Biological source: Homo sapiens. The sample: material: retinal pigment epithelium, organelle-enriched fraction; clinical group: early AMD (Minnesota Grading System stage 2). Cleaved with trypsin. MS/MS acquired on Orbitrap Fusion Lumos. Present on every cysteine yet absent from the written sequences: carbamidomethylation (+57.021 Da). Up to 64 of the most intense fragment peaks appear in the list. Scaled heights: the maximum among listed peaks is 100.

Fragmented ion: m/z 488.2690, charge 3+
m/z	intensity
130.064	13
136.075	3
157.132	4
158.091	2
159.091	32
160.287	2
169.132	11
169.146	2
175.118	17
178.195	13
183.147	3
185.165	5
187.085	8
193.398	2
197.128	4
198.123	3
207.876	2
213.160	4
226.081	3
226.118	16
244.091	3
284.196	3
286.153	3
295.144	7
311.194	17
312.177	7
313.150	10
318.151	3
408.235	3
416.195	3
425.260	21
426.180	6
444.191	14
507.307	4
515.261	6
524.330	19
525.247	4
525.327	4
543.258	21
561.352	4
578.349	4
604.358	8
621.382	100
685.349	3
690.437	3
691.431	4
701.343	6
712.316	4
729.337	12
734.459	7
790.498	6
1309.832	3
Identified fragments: 175.12 = y1 | 312.18 = y2 | 425.26 = y3 | 524.33 = y4 | 621.38 = y5 | 311.19 = y5 2+ | 734.46 = y6 | 226.12 = b2 | 313.15 = b3 | 444.19 = b4 | 543.26 = b5 | 729.34 = b6 | 158.09 = y1-NH3 | 408.24 = y3-NH3 | 507.31 = y4-NH3 | 604.36 = y5-NH3 | 426.18 = b4-H2O | 525.25 = b5-H2O | 712.32 = b6-NH3 | 198.12 = a2 | 416.20 = a4 | 515.26 = a5 | 701.34 = a6 | 169.13 = PV-CO internal | 185.17 = VL-CO internal | 197.13 = PV internal | 213.16 = VL internal | 286.15 = VW internal | 159.09 = imm. W
Candidates, best first: {"PQSMVWLPVLHR": "99%"}
Formula: C68H107N19O15S; Share of listed intensity explained: 78%; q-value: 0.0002; Precursor neutral mass: 1461.785 Da